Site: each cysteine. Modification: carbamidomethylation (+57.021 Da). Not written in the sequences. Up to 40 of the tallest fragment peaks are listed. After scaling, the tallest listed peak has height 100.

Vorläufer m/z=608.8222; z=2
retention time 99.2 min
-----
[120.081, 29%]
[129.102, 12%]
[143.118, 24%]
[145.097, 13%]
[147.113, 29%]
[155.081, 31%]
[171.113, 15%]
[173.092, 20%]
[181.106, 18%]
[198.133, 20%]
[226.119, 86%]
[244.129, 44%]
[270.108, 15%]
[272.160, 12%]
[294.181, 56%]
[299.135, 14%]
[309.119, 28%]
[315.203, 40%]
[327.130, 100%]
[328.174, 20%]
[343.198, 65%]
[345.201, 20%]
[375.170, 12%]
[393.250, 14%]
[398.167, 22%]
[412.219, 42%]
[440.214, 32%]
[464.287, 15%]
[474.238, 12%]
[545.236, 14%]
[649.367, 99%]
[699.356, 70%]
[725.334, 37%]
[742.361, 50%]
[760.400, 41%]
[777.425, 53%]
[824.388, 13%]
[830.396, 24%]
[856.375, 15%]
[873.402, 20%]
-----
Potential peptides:
#1 [-17.0265]-QGTGLQGQAVFK (prob. 0.99)
PTMs: cyclisation to pyroglutamate on the N-terminus; Theoretical neutral mass: 1215.6248 Da; Mass error: +4.2 ppm; Explained intensity: 50%; Organism: Homo sapiens; Precursor neutral mass: 1215.630 Da; Order taken from the database: Q1-T3, G7-Q8
Fragment matches:
327.130: b4
649.367: y6
294.181: y2
777.425: y7
412.219: a5
760.400: y7-NH3
440.214: b5
120.081: immonium F
147.113: y1
309.119: b4-H2O
143.118: internal GL-CO
464.287: y4
171.113: internal GL
270.108: b3
393.250: y3
299.135: a4
824.388: b9
129.102: y1-H2O
272.160: internal TGL

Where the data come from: Sample origin: Homo sapiens. Sample details: material: cells; strain: 143B.TK- and its rho0 derivative (mixed); method: SILAC labelling, Q Exactive; silac mix: rho0 cells versus parental 143B.TK- cells. Peptides were generated by digestion with trypsin. The method of fragmentation was HCD.